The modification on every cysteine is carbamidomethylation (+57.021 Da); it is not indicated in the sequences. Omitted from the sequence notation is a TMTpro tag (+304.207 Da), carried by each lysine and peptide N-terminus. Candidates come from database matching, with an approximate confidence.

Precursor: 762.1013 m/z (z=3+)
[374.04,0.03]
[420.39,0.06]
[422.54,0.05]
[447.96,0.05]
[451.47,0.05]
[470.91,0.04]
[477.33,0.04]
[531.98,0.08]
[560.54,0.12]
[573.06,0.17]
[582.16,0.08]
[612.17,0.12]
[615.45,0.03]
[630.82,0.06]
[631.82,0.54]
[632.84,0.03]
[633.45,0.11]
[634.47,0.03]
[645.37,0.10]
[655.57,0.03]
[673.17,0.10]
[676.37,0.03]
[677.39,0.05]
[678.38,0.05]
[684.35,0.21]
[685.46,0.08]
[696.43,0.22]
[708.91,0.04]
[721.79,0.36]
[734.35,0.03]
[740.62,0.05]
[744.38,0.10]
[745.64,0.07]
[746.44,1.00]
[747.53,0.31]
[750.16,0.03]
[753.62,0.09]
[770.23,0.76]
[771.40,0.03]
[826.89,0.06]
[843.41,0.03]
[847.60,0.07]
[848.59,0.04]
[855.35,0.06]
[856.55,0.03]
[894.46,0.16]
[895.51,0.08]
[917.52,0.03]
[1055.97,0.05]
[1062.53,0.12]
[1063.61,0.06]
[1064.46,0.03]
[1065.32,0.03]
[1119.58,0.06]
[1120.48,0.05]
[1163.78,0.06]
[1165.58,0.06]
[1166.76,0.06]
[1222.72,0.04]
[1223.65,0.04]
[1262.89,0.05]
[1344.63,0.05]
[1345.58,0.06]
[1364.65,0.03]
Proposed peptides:
  QSILPPPQGPAPIPFQHR (almost certain)
Calculated monoisotopic mass: 2283.2813 Da
Mass error: +0.4 ppm
Cleavages seen: 9 of 17
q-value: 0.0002
Source protein: Epidermal growth factor receptor kinase substrate 8-like protein 2 (EPS8L2, Q9H6S3)
Taxon: Homo sapiens
Observed mass: 2283.282 Da
Residues the ladder does not order: Q1-I3, P7-Q8, P10-A11, P14-R18
Fragment ions: y5 = 684.35, y7 = 894.46, y9 = 1062.53, y9^2 = 531.98, y10 = 1119.58, y10^2 = 560.54, y12 = 1344.63, y12^2 = 673.17, y13^2 = 721.79, y14^2 = 770.23, b3 = 633.45, b4 = 746.44, b5 = 843.41, b8 = 1165.58, b9 = 1222.72, b12^2 = 744.38, b9^2 or y17-18^3 = 612.17, b3 13C = 634.47, y5 13C = 685.46, b4 13C = 747.53, y7 13C = 895.51, y9 13C = 1063.61, y10 13C = 1120.48, b8 13C = 1166.76, b9 13C = 1223.65

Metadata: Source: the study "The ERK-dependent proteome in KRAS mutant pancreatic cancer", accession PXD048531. The sample was sourced from Homo sapiens. Peptides were produced with trypsin as the protease. Fragmentation was carried out by CID, with Orbitrap Fusion Lumos as the instrument. Expect fragment mass errors of up to 0.5 m/z.